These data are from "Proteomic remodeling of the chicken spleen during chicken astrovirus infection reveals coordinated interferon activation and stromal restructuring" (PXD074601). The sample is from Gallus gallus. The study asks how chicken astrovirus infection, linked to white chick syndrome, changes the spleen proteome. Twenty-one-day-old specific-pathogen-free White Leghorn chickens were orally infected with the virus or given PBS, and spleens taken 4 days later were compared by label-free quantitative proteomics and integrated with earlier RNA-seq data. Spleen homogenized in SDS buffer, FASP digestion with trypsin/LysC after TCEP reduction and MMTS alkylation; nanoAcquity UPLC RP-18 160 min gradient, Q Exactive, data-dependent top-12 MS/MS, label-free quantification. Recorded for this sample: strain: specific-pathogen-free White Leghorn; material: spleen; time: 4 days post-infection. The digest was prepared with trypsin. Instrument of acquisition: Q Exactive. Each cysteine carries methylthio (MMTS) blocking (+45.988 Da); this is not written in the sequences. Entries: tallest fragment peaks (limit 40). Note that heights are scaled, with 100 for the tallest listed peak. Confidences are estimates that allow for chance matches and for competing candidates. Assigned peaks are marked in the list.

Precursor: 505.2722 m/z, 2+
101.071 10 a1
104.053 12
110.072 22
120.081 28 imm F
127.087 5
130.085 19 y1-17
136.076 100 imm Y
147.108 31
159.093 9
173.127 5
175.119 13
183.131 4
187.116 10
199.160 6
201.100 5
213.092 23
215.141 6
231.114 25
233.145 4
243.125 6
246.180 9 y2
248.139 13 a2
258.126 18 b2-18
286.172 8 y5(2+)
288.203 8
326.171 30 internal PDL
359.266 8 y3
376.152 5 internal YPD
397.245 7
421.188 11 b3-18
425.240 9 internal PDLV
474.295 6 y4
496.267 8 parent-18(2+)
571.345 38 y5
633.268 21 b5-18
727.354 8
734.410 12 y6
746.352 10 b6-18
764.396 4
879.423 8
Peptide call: QFYPDLVK, probability 99%
Modifications: none; Calculated monoisotopic mass: 1008.5280 Da; Precursor error: +1.8 ppm; Explained intensity: 62%; Backbone bonds with an ion: 5 of 7; From protein: Methanethiol oxidase (SELENBP1, A0A8V1ABZ5); Residues: 397-404; Taxon: Gallus gallus; Neutral mass: 1008.530 Da; Residues the ladder does not order: Q1-F2, V7-K8